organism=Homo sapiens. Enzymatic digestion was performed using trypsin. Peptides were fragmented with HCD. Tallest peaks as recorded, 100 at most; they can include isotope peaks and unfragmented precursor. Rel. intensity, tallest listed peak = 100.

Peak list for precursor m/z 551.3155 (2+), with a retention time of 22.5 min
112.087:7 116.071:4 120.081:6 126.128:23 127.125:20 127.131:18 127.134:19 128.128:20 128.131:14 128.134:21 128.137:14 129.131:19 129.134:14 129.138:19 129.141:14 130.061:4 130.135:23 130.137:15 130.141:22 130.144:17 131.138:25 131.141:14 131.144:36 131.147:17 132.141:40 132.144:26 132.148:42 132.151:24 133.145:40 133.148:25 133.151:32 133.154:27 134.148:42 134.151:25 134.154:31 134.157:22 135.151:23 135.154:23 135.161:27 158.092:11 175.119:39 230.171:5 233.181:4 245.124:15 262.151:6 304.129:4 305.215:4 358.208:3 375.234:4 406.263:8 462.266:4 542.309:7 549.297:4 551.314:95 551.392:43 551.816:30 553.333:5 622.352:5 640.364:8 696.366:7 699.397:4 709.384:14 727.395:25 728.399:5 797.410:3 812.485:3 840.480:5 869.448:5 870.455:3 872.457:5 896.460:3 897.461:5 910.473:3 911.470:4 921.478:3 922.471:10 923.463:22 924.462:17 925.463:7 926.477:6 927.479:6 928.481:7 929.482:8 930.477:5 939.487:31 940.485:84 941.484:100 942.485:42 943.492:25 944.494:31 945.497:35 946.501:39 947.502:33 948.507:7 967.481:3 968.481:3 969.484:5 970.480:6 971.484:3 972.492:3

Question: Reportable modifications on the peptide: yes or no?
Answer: Yes. What should be reported: a TMTpro tag on the N-terminus.

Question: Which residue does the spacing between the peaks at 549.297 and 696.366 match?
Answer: Taking the difference yields 147.069, in agreement with phenylalanine (F), residue mass 147.068.

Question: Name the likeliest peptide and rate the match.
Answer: (tmtpro)-TFSSISR (confident)

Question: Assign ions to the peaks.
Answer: imm. R-NH3 = 112.087, imm. F = 120.081, reporter = 126.128, reporter = 127.125, reporter = 127.131, reporter = 127.134, reporter = 128.128, reporter = 128.131, reporter = 128.134, reporter = 128.137, reporter = 129.131, reporter = 129.134, reporter = 129.138, reporter = 129.141, reporter = 130.135, reporter = 130.137, reporter = 130.141, reporter = 130.144, reporter = 131.138, reporter = 131.141, reporter = 131.144, reporter = 131.147, reporter = 132.141, reporter = 132.144, reporter = 132.148, reporter = 132.151, reporter = 133.145, reporter = 133.148, reporter = 133.151, reporter = 133.154, reporter = 134.148, reporter = 134.151, reporter = 134.154, reporter = 134.157, reporter = 135.151, reporter = 135.154, reporter = 135.161, y1-NH3 = 158.092, y1 = 175.119, y2-NH3 = 245.124, y2 = 262.151, intact tag = 305.215, y3-NH3 = 358.208, y3 = 375.234, b1 = 406.263, y4 = 462.266, prec-H2O^2 = 542.309, y5 = 549.297, prec^2 = 551.314, prec^2 13C = 551.816, b2 = 553.333, b3-H2O = 622.352, b3 = 640.364, y6 = 696.366, a4 = 699.397, b4-H2O = 709.384, b4 = 727.395, b4 13C = 728.399, a5 = 812.485, b5 = 840.480

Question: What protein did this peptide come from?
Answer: Lipopolysaccharide-responsive and beige-like anchor protein (LRBA, P50851), residues 2339 to 2345.

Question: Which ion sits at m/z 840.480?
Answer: m/z 840.480: b5, the first 5 residues (TFSSI), charge 1+.